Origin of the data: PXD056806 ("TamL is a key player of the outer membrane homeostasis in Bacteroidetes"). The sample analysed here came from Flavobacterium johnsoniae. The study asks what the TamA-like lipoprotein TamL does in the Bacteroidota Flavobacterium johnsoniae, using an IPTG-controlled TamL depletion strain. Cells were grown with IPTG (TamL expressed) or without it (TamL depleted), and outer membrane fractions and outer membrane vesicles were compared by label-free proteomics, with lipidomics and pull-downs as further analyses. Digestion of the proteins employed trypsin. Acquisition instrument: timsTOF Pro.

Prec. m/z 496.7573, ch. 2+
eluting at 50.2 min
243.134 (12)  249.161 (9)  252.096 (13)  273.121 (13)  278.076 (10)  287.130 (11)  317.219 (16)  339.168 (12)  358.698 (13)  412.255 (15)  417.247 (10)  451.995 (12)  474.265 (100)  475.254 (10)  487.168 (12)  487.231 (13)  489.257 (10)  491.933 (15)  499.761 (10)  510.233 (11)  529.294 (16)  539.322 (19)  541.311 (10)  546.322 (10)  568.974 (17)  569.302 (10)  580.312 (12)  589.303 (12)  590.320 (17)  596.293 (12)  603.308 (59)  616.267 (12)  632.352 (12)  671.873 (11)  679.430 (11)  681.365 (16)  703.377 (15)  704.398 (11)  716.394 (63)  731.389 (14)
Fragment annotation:
y4+ 474.265
y6+ 716.394
y5+ 603.308
y6++ 358.698
y2-NH3+ 287.130
y3+ 417.247
Ranked matches:
* EFLEGIER: 98%
Modified residues: none; Molecular formula: C44H69N11O15; Theoretical neutral mass: 991.4975 Da; Mass error: +2.6 ppm; Cleavages seen: 4 of 7; Organism: Flavobacterium johnsoniae